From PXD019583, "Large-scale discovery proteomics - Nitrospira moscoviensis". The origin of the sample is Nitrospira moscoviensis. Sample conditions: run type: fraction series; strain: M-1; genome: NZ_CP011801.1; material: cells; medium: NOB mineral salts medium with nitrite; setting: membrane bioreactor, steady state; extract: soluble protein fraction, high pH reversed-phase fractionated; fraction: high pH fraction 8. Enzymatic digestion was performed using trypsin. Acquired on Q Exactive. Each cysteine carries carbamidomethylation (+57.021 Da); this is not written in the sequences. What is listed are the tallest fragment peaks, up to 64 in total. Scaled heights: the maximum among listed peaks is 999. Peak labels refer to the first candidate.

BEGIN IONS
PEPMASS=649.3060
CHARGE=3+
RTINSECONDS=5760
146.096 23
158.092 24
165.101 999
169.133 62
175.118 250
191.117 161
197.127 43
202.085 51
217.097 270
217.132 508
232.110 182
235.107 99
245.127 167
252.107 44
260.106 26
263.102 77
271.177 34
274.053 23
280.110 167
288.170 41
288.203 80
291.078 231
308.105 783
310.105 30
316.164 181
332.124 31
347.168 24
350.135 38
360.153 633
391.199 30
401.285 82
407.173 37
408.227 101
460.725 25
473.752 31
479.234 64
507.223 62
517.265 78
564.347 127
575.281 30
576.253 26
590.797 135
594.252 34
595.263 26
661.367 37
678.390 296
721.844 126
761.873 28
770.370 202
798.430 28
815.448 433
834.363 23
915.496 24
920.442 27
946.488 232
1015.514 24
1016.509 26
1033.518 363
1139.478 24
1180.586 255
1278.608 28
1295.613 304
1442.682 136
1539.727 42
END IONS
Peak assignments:
y1	175.12
y2	288.20
y3	401.29
y4	564.35
y5	678.39
y6	815.45
y6 2+	408.23
y7	946.49
y7 2+	473.75
y8	1033.52
y8 2+	517.27
y9	1180.59
y9 2+	590.80
y10	1295.61
y11	1442.68
y11 2+	721.84
y12	1539.73
y12 2+	770.37
b2	308.11
b3	407.17
y1-NH3	158.09
y2-NH3	271.18
y5-NH3	661.37
y8-H2O	1015.51
a2	280.11
internal VP-CO	169.13
internal VP	197.13
internal FS-H2O	217.10
internal PF-CO	217.13
internal CV-CO	232.11
internal FS	235.11
internal PF	245.13
internal HN	252.11
internal CV	260.11
internal FD	263.10
internal DFS-H2O	332.12
internal DFS	350.14
internal PFD	360.15
internal PFDF	507.22
internal PFDFS	594.25
y8-H2O M+1	1016.51
Match: FCVPFDFSMHNYLLR, 99%
Mods: only the fixed ones
Calculated monoisotopic mass: 1944.9015 Da
Precursor error: -2.7 ppm
Bonds covered: 13 of 14
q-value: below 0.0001
Source protein: Putative nitrate ABC transporter, nitrate binding protein NrtA (NITMOv2_1271, A0A0K2GA00)
Position in protein: 211-225
Species: Nitrospira moscoviensis
Order taken from the database: F1-C2